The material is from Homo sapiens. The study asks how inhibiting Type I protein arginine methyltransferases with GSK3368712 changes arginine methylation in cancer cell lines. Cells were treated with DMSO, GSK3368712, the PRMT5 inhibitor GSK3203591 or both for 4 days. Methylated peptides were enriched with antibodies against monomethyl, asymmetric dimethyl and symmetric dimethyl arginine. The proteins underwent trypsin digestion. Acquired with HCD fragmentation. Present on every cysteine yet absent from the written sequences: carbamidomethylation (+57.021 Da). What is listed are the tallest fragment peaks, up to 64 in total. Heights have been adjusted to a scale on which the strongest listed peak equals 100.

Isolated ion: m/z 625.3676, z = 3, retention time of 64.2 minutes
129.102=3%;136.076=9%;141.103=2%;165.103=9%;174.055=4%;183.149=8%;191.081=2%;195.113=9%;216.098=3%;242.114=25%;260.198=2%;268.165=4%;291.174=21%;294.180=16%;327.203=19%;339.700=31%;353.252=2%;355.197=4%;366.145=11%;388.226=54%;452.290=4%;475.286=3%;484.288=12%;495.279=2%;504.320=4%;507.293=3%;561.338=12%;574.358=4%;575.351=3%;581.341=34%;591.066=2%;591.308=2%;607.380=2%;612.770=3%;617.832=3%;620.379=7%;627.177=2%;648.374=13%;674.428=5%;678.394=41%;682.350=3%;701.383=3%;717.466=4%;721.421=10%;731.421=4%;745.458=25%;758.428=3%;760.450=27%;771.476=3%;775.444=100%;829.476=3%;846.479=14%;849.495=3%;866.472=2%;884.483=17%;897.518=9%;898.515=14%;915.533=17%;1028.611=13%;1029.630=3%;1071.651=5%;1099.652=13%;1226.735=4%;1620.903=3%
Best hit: SGPLPPVPLGIAPPPPTPR(+14.02)
Est. probability: 99%
Modified residues: methylation on R19; Theoretical neutral mass: 1873.0826 Da; Bond coverage: 9 of 18; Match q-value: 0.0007; Protein: Actin nucleation-promoting factor WAS (WAS, P42768); Observed mass: 1873.081 Da; Order not fixed by the main ion series: S1-P3, P5-V7, P8-G10, P16-R19
Annotation: 484.288 = y4+; 581.341 = y5+; 291.174 = y5++; 678.394 = y6+; 339.700 = y6++; 775.444 = y7+; 388.226 = y7++; 846.479 = y8+; 1226.735 = y12+; 760.450 = y15++; 242.114 = b3+; 355.197 = b4+; 648.374 = b7+; 915.533 = b10+; 1028.611 = b11+; 1099.652 = b12+; 758.428 = y7-NH3+; 897.518 = b10-H2O+; 327.203 = a4+; 620.379 = a7+; 1071.651 = a12+; 195.113 = PP internal; 268.165 = GPL internal; 294.180 = PPV internal; 504.320 = PLPPV internal; 561.338 = PPVPLG internal